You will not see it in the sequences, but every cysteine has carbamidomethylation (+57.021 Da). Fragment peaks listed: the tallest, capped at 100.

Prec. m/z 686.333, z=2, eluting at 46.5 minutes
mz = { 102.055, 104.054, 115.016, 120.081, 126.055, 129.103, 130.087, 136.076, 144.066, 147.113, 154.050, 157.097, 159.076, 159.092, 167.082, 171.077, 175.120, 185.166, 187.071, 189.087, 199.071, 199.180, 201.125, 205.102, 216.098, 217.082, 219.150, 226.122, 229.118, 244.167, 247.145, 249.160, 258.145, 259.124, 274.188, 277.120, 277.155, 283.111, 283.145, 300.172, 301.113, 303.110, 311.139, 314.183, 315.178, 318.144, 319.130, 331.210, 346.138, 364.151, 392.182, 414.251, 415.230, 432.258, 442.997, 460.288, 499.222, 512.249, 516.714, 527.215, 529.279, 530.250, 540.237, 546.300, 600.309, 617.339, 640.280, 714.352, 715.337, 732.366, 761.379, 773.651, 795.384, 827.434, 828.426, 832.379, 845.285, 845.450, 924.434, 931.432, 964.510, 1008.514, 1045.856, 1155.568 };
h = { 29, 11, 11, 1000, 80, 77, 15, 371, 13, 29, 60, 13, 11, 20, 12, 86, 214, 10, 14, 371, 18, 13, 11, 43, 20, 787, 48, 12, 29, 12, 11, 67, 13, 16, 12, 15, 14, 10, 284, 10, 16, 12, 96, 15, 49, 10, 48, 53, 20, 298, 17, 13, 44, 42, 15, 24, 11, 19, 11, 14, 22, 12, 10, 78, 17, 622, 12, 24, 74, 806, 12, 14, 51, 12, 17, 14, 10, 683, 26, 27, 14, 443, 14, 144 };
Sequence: SEFYIDANTGVR
Probability correct: 99%
Runners-up: none
Calculated mass: 1370.6466 Da
From protein: DUF3798 domain-containing protein (FUT82_04205, A0A0B7GZD5)
Location: 365-376
Order not shown by the fragments: S1-E2
Peaks accounted for:
| m/z | ion |
|---|---|
| 120.081 | immonium F |
| 732.366 | y7 |
| 217.082 | b2 |
| 845.450 | y8 |
| 617.339 | y6 |
| 1008.514 | y9 |
| 189.087 | a2 |
| 136.076 | immonium Y |
| 364.151 | b3 |
| 283.145 | int. FY-CO |
| 175.120 | y1 |
| 311.139 | int. FY |
| 546.300 | y5 |
| 129.103 | int. GV-CO |
| 715.337 | y7-NH3 |
| 249.160 | int. YI-CO |
| 331.210 | y3 |
| 415.230 | y4-NH3 |
| 432.258 | y4 |
| 229.118 | int. ID |
| 102.055 | immonium E |
| 714.352 | y7-H2O |
| 529.279 | y5-NH3 |
| 346.138 | b3-H2O |
| 216.098 | int. NT |
| 199.071 | b2-H2O |
| 828.426 | y8-NH3 |
| 392.182 | int. YID |
| 600.309 | y6-NH3 |
| 301.113 | int. DAN |
| 277.120 | int. EF |
| 314.183 | y3-NH3 |
| 187.071 | int. DA |
| 277.155 | int. YI |
| 527.215 | b4 |
| 258.145 | int. TGV |
| 157.097 | int. GV |
| 414.251 | y4-H2O |
| 827.434 | y8-H2O |
| 274.188 | y2 |
| 159.076 | int. TG |
| 201.125 | int. ID-CO |
| 499.222 | a4 |

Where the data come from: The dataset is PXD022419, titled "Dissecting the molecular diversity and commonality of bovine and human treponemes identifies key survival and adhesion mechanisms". Experimental condition: material: cell pellet. Peptides were generated by digestion with trypsin. The instrument used was Q Exactive.